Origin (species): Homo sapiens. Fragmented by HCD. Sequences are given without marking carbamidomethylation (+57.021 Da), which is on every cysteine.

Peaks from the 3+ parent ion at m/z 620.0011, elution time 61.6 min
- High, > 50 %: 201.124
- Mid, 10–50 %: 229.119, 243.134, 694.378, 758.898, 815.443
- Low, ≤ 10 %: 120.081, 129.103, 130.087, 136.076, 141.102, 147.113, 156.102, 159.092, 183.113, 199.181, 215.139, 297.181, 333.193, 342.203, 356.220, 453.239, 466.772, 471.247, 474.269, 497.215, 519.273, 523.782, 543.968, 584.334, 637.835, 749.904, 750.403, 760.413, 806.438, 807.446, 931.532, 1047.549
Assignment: DILEILDDRKQWWK
ID confidence: very strong, 99%
Modified residues: none
Theoretical neutral mass: 1856.9785 Da
Precursor mass error: +1.6 ppm
Residues whose order the peaks leave open: D1-I2, L6-D7, R9-Q11
Assignments:
y1 147.113
y2 333.193
y3 519.273
y6 931.532
y7²⁺ 523.782
y9²⁺ 637.835
y10²⁺ 694.378
y11²⁺ 758.898
y12²⁺ 815.443
y12³⁺ 543.968
b2 229.119
b3 342.203
b4 471.247
b5 584.334
y1-H2O 129.103
y1-NH3 130.087
y12-H2O²⁺ 806.438
b4-H2O 453.239
a2 201.124
internal-LE-CO 215.139
internal-LE 243.134
internal-ILE 356.220
imm. W 159.092